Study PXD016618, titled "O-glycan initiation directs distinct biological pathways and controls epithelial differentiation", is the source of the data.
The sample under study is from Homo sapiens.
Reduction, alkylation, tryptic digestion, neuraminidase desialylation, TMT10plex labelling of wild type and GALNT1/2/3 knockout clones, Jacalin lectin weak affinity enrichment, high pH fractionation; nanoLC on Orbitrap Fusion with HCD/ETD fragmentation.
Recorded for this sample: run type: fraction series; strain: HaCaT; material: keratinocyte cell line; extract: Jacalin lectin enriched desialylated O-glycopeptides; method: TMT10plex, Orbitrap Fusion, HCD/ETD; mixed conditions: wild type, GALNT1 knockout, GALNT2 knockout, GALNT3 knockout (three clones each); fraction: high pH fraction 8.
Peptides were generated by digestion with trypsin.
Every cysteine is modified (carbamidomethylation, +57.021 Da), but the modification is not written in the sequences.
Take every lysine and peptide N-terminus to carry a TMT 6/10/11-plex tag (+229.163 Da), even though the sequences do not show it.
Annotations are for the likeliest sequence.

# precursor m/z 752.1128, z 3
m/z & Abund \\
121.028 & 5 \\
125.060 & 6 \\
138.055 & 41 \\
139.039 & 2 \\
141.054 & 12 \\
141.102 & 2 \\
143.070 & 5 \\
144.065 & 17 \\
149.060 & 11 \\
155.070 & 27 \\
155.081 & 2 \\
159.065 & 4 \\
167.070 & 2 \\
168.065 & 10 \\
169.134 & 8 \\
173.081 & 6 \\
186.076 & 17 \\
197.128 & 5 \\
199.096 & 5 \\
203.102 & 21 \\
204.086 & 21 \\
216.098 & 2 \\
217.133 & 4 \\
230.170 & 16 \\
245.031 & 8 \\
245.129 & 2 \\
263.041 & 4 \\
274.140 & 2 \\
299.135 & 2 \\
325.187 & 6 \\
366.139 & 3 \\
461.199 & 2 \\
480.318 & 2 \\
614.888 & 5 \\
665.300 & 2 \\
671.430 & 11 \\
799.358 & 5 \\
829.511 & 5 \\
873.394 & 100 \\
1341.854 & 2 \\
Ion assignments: y2 203.10; y3 274.14; b5^2+ 480.32; b8^2+ 614.89; b9 1341.85; b9^2+ 671.43; intact tag 230.17
Sequence: IKGTTPTALPFAPVQAPS
Match probability: 90%
Also possible: none close
Mods: only the fixed ones
Chemical formula: C99[13C]8H174N22[15N]2O28
Theoretical neutral mass: 2253.3138 Da
Precursor mass error: +1.2 ppm
Intensity explained: 14%
Cleavages seen: 5 of 17
Protein match: Inter-alpha-trypsin inhibitor heavy chain H4 (ITIH4, Q3T052)
Species: Bos taurus
Termini: one end was not made by the enzyme